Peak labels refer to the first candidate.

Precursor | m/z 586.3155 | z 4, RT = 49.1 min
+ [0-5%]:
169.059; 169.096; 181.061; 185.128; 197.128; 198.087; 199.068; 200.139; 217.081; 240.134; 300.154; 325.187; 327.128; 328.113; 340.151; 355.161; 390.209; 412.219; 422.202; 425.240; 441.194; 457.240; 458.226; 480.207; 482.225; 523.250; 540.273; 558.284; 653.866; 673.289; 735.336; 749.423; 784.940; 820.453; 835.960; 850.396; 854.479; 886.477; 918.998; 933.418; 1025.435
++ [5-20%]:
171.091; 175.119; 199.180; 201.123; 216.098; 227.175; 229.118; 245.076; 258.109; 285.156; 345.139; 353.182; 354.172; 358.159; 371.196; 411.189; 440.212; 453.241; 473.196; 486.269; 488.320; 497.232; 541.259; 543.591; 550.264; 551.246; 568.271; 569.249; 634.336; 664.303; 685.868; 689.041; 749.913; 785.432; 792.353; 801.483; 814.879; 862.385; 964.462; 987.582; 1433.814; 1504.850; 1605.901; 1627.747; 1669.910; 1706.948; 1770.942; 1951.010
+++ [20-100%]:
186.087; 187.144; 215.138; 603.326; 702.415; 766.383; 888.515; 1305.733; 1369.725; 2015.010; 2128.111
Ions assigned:
| m/z | ion |
|---|---|
| 175.119 | y1 |
| 550.264 | y4 |
| 1369.725 | y12 |
| 457.240 | y12+++ |
| 749.423 | y13++ |
| 784.940 | y14++ |
| 1669.910 | y15 |
| 1770.942 | y16 |
| 2015.010 | y18 |
| 2128.111 | y19 |
| 215.138 | b2 |
| 486.269 | y4-CH4SO |
| 1305.733 | y12-CH4SO |
| 1433.814 | y13-CH4SO |
| 1504.850 | y14-CH4SO |
| 1605.901 | y15-CH4SO |
| 1706.948 | y16-CH4SO |
| 197.128 | b2-H2O |
| 425.240 | b4-H2O |
| 187.144 | a2 |
| 240.134 | int PAA |
| 340.151 | int LDE-H2O |
| 358.159 | int LDE |
Sequence: TLLDETTAKPAAVRLPDEVM(+15.99)R
ID confidence: good, 90%
Other candidates: n/a
PTMs: oxidation on M20; Monoisotopic mass: 2341.2311 Da; Precursor mass error: +0.7 ppm; Share of listed intensity explained: 40%; Bonds covered: 9 of 20; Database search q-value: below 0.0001; Measured neutral mass: 2341.233 Da; Order not fixed by the main ion series: T1-L2, D4-E5, P10-D17, E18-M20

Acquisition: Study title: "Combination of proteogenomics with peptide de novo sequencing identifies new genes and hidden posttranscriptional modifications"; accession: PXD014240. The specimen is from Sordaria macrospora. Sample conditions: strain: R19027 (wild type); genotype: wild type; genome: PRJNA391581; material: mycelium; time: 7 days; medium: BMM liquid medium; method: trypsin digestion, pH 8. The protease used was trypsin.